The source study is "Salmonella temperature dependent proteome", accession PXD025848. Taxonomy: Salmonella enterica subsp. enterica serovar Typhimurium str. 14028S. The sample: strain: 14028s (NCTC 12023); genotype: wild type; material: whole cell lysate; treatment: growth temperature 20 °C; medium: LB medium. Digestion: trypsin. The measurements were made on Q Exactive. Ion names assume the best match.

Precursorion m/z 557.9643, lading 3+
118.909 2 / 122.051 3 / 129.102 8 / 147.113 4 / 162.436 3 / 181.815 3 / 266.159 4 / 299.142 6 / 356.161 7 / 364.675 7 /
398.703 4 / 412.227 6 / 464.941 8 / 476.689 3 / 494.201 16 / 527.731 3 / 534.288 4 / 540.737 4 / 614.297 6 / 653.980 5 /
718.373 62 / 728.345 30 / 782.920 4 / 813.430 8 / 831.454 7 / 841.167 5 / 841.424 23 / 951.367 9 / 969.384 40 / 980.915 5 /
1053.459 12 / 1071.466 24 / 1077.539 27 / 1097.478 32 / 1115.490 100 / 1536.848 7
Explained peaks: y1 +K (147.113); y6 (534.288); y8 +PS (718.373); y9 +I (831.454); b7 (614.297); b8 +N (728.345); b8 2+ (364.675); b9 +I (841.424); y1-H2O (129.102); b7-NH3 2+ (299.142); b8-NH3 2+ (356.161); a9 (813.430)
Assignment: GGRGASQNIIPSSTGAAK
ID confidence: highly likely, 90%
Modified residues: none
Formula: C68H118N24O25
Share of listed intensity explained: 34%
Stretches of unproven order: G1-Q7, P11-S12, S13-A17